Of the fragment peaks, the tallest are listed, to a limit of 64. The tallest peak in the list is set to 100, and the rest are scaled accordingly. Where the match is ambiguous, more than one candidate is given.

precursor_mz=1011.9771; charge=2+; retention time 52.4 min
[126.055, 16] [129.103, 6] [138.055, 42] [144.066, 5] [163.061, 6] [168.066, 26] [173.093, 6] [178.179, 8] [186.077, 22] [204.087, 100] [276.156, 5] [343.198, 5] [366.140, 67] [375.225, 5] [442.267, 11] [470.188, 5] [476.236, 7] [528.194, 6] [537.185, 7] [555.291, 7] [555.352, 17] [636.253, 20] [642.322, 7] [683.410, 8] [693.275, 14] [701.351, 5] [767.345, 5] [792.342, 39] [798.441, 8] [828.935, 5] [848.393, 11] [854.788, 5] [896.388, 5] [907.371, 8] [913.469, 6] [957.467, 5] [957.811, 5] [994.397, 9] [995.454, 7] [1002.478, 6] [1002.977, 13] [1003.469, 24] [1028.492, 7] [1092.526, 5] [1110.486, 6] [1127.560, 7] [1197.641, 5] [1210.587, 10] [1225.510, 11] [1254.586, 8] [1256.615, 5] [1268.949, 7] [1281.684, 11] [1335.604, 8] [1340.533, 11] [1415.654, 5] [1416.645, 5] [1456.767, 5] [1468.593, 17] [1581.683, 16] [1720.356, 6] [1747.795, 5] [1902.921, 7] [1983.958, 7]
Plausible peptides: {"KDVVIQDDDVEC(+57.02)TMVEK": "99%"}
PTMs: carbamidomethylation on C12
Formula: C83H139N21O33S2
Precursor error: +5.5 ppm
Backbone bonds with an ion: 12 of 16
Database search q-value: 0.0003
Observed mass: 2021.940 Da
What each peak is:
129.10 → y1-H2O
276.16 → y2
343.20 → b3
375.23 → y3
442.27 → b4
555.35 → b5
683.41 → b6
767.35 → y6
798.44 → b7
896.39 → y7
913.47 → b8
995.45 → y8
1002.98 → precursor-H2O++
1003.47 → precursor-NH3++
1028.49 → b9
1110.49 → y9
1127.56 → b10
1225.51 → y10
1256.62 → b11
1340.53 → y11
1416.65 → b12
1468.59 → y12
1581.68 → y13
1747.80 → b15

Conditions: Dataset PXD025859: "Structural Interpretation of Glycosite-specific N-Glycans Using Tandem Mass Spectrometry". Experimental condition: organism: Mus musculus; material: brain; treatment: sialidase. Protease: trypsin. Which instrument and fragmentation? Orbitrap Fusion Lumos and HCD.